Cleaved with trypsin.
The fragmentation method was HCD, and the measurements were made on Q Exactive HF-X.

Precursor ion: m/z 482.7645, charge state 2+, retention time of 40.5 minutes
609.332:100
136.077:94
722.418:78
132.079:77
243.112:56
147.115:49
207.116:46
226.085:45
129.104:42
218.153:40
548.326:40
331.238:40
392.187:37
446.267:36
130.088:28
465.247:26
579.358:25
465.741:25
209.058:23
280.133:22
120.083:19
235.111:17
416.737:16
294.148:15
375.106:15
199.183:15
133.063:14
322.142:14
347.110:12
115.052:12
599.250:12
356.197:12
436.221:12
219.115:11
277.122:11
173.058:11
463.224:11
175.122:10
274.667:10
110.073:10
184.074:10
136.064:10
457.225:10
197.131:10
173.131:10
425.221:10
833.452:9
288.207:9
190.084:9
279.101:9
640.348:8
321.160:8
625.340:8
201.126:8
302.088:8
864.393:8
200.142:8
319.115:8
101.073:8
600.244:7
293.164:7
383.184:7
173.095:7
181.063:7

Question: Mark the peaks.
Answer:
- 147.115: y1
- 218.153: y2
- 331.238: y3
- 446.267: y4
- 609.332: y5
- 722.418: y6
- 243.112: b2
- 356.197: b3
- 129.104: y1-18
- 130.088: y1-17
- 200.142: y2-18
- 201.126: y2-17
- 833.452: y7-17
- 416.737: y7-18(2+)
- 226.085: b2-17
- 279.101: YD internal
- 392.187: LYD internal
- 463.224: YDLA internal
- 101.073: imm(Q)
- 136.077: imm(Y)

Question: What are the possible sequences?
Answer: NQLYDLAK
ID confidence: 99%

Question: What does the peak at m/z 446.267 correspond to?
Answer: m/z 446.267 is identified as y4, representing the last 4 residues (DLAK), charge 1+.

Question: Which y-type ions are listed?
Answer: y1, y2, y3, y4, y5 and y6.

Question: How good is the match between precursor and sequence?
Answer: Against the calculated m/z of 482.7585, the error is +12.3 ppm.